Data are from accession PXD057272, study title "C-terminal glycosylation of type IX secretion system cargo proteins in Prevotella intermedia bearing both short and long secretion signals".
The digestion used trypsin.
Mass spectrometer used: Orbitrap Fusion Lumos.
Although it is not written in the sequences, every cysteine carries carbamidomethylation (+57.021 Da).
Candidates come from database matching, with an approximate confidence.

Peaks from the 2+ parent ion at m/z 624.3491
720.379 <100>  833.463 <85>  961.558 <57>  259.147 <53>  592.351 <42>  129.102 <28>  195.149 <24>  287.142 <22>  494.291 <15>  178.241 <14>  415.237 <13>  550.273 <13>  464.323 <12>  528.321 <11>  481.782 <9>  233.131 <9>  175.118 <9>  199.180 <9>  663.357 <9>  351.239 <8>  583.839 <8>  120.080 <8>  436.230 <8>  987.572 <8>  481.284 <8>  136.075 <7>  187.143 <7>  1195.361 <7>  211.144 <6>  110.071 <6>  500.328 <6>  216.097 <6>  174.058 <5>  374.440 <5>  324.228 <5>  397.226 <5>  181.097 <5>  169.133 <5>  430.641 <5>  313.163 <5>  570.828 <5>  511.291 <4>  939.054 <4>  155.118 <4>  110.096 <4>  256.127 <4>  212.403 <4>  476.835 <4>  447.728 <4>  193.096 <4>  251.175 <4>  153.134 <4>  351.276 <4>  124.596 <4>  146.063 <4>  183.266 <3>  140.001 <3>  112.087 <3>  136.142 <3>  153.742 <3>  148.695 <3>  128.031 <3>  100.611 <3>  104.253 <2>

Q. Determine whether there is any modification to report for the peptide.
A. The answer is yes: acetylation on the N-terminus.

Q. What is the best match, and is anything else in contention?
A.
#1 [+42.0106]-MIKIGINGFGR (near certain)

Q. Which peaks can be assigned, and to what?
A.
175.118: y1
436.230: y4
550.273: y5
663.357: y6
720.379: y7
833.463: y8
961.558: y9
481.284: y9²⁺
174.058: b1
287.142: b2
415.237: b3
528.321: b4
397.226: b3-H2O
511.291: b4-NH3
146.063: a1
259.147: a2
500.328: a4
112.087: imm(R-NH3)
120.080: imm(F)
481.782: y9²⁺+i

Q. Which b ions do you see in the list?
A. b1, b2, b3 and b4.